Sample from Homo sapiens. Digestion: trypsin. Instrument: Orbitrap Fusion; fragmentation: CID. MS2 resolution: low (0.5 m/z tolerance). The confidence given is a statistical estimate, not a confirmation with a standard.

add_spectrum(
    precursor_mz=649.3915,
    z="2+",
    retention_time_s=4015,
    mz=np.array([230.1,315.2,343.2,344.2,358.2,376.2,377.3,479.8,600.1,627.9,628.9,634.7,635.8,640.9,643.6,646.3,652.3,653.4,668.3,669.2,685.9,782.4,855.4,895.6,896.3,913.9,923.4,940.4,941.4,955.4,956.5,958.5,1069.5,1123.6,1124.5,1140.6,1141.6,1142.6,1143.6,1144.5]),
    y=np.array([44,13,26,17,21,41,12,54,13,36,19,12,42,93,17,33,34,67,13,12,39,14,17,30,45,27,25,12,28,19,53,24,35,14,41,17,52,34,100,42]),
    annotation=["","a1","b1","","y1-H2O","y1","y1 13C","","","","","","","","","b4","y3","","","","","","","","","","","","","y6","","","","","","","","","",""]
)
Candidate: (tmt)-LTSDYLK(tmt)
Chance of being right: 0.75
Measured neutral mass: 1296.768 Da